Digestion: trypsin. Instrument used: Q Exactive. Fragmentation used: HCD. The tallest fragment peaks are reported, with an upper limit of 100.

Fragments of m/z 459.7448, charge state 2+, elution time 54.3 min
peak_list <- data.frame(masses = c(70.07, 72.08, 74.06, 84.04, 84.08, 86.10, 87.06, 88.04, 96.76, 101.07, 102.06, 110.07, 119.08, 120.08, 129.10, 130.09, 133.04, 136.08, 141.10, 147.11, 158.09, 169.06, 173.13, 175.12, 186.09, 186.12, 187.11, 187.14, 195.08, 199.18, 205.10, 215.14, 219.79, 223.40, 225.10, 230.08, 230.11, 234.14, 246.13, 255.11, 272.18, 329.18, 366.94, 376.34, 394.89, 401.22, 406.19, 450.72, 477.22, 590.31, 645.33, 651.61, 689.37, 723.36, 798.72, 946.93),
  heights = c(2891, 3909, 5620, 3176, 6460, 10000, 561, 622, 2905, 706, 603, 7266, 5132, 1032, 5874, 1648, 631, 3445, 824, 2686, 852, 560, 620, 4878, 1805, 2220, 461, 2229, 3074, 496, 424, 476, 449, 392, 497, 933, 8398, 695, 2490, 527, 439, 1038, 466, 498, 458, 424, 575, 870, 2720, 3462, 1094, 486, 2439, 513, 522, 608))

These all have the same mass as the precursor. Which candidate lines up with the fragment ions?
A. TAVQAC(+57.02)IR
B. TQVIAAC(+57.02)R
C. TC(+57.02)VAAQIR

Candidate B.

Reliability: very strong, 99%
Matched peaks:
m/z 175.12: y1 +R
m/z 406.19: y3 +AC(+57.02)
m/z 477.22: y4 +A
m/z 590.31: y5 +I
m/z 689.37: y6 +V
m/z 230.11: b2 +TQ
m/z 329.18: b3 +V
m/z 158.09: y1-NH3
m/z 74.06: a1
m/z 72.08: imm. V
m/z 84.04: imm. Q-NH3
m/z 86.10: imm. L/I
m/z 101.07: imm. Q
m/z 133.04: imm. C(cam)